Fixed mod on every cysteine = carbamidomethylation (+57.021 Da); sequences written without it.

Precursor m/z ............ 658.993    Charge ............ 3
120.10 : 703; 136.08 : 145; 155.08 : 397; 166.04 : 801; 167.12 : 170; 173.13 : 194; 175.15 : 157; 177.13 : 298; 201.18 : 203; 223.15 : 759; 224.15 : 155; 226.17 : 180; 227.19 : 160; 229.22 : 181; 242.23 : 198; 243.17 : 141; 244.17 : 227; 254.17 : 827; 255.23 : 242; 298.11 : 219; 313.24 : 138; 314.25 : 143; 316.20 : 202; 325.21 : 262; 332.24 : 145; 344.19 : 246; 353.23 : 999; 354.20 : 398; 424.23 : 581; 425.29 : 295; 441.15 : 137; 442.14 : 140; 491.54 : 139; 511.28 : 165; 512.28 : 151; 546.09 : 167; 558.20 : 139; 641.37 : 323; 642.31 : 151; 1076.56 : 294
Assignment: [Delta:H(2)C(2)]-AGVVASQDQVDDLLDSLGF (low, 40%)
Neutral mass: 1973.957 Da
Annotated peaks: 120.10 [imm F], 155.08 [b2], 166.04 [y1], 177.13 [b4(2+)], 223.15 [y2], 226.17 [a3], 254.17 [b3], 325.21 [a4], 353.23 [b4], 424.23 [b5], 442.14 [b9(2+)], 491.54 [b10(2+)], 511.28 [b6]

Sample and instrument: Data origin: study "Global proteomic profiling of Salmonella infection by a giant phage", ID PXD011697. The sample: organism: Salmonella enterica serovar Typhimurium; material: cells; medium: M9CA medium with glucose. Proteolysis: trypsin. Instrument used: Orbitrap Fusion Lumos. The fragment scans are low resolution (about ±0.5 m/z).